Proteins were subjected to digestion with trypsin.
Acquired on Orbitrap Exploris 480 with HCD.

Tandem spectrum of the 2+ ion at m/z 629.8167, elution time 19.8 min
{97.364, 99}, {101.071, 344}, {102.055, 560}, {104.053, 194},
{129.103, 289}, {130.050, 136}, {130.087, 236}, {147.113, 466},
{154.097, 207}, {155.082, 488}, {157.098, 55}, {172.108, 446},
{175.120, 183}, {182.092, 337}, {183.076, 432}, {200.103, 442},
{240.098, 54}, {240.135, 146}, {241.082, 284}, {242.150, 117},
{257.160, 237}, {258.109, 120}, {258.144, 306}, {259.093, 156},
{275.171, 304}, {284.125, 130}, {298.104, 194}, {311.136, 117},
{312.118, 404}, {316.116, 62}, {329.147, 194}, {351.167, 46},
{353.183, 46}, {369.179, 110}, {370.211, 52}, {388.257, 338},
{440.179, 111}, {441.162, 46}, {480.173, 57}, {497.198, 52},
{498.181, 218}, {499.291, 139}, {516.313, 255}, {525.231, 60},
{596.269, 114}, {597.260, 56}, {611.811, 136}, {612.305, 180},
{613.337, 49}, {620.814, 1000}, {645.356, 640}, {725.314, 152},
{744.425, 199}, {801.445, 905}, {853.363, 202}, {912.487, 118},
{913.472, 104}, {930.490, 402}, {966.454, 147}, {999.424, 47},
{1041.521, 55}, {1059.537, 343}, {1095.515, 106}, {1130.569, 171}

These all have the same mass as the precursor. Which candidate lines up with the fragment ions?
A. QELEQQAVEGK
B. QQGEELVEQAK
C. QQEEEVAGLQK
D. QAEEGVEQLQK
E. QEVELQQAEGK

Candidate D. Matched ions (b and y): 3 for A, 2 for B, 6 for C, 12 for D and 3 for E.

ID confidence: 99%
Ion assignments:
y_1: 147.113
y_2: 275.171
y_3: 388.257
y_4: 516.313
y_5: 645.356
y_6: 744.425
y_7: 801.445
y_8: 930.490
y_9: 1059.537
y_10: 1130.569
b_2: 200.103
b_3: 329.147
y_1-H2O: 129.103
y_1-NH3: 130.087
y_2-H2O: 257.160
y_2-NH3: 258.144
y_4-NH3: 499.291
y_8-H2O: 912.487
y_8-NH3: 913.472
y_9-H2O: 1041.521
b_2-H2O: 182.092
b_2-NH3: 183.076
b_3-H2O: 311.136
b_3-NH3: 312.118
b_4-H2O: 440.179
b_4-NH3: 441.162
b_5-H2O: 497.198
b_5-NH3: 498.181
b_6-H2O: 596.269
b_6-NH3: 597.260
b_7-H2O: 725.314
b_8-H2O: 853.363
b_9-H2O: 966.454
a_1: 101.071
a_2: 172.108
parent-H2O^2: 620.814
internal GV: 157.098
internal EQ-H2O: 240.098
internal EE-H2O: 241.082
internal QL: 242.150
internal EQ: 258.109
internal EE: 259.093
internal EEG-H2O: 298.104
internal EEG: 316.116
internal QLQ: 370.211
imm(E): 102.055